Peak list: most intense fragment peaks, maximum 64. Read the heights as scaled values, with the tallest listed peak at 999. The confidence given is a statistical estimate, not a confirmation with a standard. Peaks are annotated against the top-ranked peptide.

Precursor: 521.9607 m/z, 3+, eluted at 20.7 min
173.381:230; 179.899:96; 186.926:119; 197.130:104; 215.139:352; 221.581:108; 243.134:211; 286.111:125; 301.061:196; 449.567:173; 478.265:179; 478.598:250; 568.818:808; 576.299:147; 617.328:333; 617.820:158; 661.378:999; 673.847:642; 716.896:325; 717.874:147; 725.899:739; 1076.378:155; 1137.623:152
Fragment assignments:
215.139,a2
243.134,b2
568.818,y10(2+)
617.328,b11(2+)
661.378,y12(2+)
716.896,y13-18(2+)
725.899,y13(2+)
Match: IEGKPQC[+57.0215]HIVALAK
Confidence: 0.90
Modified residues: carbamidomethylation on C7 | Explained intensity: 56% | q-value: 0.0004 | Source protein: Uncharacterized protein (FEAC_17130, A0A0D8FTN6) | Organism: Ferrimicrobium acidiphilum

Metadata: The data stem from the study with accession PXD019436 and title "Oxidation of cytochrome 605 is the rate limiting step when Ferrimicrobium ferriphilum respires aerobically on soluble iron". The sample was sourced from Ferrimicrobium acidiphilum DSM 19497. The protease used was trypsin. Setup: Orbitrap Fusion, HCD.